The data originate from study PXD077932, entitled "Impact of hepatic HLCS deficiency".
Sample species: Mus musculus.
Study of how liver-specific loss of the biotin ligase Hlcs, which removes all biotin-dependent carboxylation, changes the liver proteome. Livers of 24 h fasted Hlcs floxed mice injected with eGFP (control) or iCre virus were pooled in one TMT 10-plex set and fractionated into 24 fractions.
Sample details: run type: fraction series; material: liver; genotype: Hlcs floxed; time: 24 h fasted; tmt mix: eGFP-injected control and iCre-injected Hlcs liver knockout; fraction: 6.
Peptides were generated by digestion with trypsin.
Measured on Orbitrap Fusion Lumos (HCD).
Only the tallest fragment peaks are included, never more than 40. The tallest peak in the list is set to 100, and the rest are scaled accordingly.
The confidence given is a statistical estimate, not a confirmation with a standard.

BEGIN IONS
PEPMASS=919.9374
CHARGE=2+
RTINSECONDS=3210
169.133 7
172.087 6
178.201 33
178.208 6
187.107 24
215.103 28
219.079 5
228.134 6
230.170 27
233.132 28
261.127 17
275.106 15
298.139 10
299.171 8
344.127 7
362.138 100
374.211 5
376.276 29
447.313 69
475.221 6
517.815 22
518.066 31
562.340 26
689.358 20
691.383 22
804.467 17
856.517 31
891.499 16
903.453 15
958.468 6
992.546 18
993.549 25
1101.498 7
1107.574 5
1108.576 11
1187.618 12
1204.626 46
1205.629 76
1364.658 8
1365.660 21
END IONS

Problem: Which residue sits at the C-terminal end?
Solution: It is lysine (K).

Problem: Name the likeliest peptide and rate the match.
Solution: DVM[+15.9949]IC[+57.0215]PDTSLEDAK[+229.1629] - very strong

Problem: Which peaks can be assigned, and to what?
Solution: 362.138 b3 | 447.313 y2 | 1204.626 y9 | 376.276 y1 | 233.132 internal-M[+15.9949]I-CO | 215.103 b2 | 230.170 intact tag | 562.340 y3 | 187.107 a2 | 691.383 y4 | 992.546 y7 | 804.467 y5 | 261.127 internal-M[+15.9949]I | 891.499 y6 | 298.139 b3-CH4SO | 1364.658 y10 | 344.127 b3-H2O | 475.221 b4 | 1107.574 y8